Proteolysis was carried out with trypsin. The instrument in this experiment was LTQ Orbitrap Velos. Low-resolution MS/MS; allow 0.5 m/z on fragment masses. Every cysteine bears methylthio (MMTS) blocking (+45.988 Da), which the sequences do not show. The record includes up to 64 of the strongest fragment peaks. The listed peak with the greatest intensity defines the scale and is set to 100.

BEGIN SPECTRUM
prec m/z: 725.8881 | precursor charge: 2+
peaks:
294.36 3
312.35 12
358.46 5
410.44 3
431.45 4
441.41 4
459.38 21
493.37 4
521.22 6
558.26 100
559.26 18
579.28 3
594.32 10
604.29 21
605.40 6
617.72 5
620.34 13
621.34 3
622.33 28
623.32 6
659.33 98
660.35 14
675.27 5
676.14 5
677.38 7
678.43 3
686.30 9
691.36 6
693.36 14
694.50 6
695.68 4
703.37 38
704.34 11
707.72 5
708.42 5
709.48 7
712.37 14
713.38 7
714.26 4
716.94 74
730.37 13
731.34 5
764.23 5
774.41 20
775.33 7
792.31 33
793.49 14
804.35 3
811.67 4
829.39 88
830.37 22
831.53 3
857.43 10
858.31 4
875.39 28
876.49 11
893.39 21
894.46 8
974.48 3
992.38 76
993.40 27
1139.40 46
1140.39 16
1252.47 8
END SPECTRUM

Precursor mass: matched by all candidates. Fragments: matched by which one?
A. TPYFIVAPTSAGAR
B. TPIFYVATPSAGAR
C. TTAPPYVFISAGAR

B fits best.

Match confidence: 99%
Ion assignments:
b3+: 312.35
b4+: 459.38
y6+: 558.26
y6+ iso1: 559.26
a5+: 594.32
b5-H2O+: 604.29
b5-H2O+ iso1: 605.40
b5+: 622.33
b5+ iso1: 623.32
y7+: 659.33
y7+ iso1: 660.35
y13++: 675.27
a6+: 693.36
b6-H2O+: 703.37
b6-H2O+ iso1: 704.34
y8-H2O+: 712.37
prec-H2O++: 716.94
y8+: 730.37
y8+ iso1: 731.34
b7-H2O+: 774.41
b7-H2O+ iso1: 775.33
b7+: 792.31
b7+ iso1: 793.49
y9+: 829.39
y9+ iso1: 830.37
b8-H2O+: 875.39
b8-H2O+ iso1: 876.49
b8+: 893.39
b8+ iso1: 894.46
y10-H2O+: 974.48
y10+: 992.38
y10+ iso1: 993.40
y11+: 1139.40
y11+ iso1: 1140.39